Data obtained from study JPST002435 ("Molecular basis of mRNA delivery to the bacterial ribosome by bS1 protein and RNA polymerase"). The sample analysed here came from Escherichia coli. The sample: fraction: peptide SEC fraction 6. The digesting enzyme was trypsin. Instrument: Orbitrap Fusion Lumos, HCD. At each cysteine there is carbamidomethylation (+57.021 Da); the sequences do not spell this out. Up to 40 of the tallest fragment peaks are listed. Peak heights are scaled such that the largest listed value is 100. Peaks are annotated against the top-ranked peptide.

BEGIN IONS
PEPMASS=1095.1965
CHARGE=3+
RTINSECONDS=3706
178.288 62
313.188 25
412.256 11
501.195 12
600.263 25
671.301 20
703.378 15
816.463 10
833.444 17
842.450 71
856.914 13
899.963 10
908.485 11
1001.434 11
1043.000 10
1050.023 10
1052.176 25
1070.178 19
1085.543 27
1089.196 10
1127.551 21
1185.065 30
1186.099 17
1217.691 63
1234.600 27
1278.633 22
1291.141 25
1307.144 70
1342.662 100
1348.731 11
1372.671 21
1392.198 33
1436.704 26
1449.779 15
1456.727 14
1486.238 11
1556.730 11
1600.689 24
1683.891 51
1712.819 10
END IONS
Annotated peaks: 908.485 is y8, 1217.691 is y11 +PVI, 1348.731 is y12 +M, 1449.779 is y13 +T, 1683.891 is y15 +PH, 842.450 is y15++, 899.963 is y16++ +D, 1050.023 is y18++ +NW, 1085.543 is y19++ +A, 1278.633 is y23++, 1307.144 is y24++ +G, 1342.662 is y25++ +A, 1392.198 is y26++ +V, 501.195 is b5, 600.263 is b6 +V, 671.301 is b7 +A, 1600.689 is b16, 833.444 is y15-H2O++, 1089.196 is prec-H2O+++
Proposed peptide: GDGE[Methyl]QVAGGETVANWDPHTMPVITE[Methyl]VSGFVR (0.25); else GD[Methyl]GEQVAGGETVANWDPHTMPVITE[Methyl]VSGFVR (0.10); else other (0.65)
Localization is not certain.
Precursor neutral mass: 3282.568 Da